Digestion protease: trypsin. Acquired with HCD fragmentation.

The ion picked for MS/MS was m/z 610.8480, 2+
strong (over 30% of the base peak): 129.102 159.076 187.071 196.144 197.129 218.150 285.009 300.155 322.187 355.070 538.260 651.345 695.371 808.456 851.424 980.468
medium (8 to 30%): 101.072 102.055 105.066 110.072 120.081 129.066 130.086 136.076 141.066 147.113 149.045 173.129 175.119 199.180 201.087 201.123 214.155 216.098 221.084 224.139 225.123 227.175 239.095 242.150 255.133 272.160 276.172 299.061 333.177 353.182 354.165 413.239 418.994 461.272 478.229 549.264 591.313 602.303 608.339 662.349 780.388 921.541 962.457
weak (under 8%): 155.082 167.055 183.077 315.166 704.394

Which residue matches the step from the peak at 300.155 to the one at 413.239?
The gap comes to 113.084. The residue that fits is leucine or isoleucine (L/I), residue mass 113.084.

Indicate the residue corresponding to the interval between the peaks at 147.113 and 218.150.
Measured gap 71.037 versus residue mass 71.037: a match to alanine (A).

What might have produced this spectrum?
1. DALLLSFKDAK (0.99)

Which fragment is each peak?
147.113 y1, 218.150 y2, 333.177 y3, 461.272 y4, 608.339 y5, 695.371 y6, 808.456 y7, 921.541 y8, 187.071 b2, 300.155 b3, 413.239 b4, 129.102 y1-H2O, 130.086 y1-NH3, 201.123 y2-NH3, 315.166 y3-H2O, 591.313 y5-NH3, 159.076 a2, 272.160 a3, 478.229 internal SFKD, 120.081 imm(F)

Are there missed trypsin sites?
1; cleavage was missed after K8.

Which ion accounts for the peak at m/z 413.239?
The ion b4 accounts for m/z 413.239: the first 4 residues (DALL), charge 1+.

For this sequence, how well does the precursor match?
Computed m/z 610.8479, giving +0.2 ppm error.

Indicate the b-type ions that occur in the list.
b2, b3 and b4.